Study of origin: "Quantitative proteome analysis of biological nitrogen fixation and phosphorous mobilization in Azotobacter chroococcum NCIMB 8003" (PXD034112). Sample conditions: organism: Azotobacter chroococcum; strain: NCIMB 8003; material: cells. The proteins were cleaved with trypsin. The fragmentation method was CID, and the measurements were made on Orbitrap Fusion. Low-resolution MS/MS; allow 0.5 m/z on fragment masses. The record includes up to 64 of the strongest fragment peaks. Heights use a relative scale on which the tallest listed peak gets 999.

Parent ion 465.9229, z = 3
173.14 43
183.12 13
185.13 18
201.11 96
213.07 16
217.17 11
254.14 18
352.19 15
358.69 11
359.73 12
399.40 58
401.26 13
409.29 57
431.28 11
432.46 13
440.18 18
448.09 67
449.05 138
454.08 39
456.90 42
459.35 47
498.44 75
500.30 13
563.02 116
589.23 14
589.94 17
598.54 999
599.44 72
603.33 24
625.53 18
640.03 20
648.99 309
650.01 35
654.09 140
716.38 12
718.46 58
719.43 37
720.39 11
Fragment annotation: 449.05 y8^2; 498.44 y9^2; 563.02 y10^2; 598.54 y11^2; 648.99 y12^2; 201.11 b2; 173.14 a2
Candidate: VTAEVVGQGRHDK - almost certain
Theoretical neutral mass: 1394.7266 Da
Bond coverage: 5 of 12
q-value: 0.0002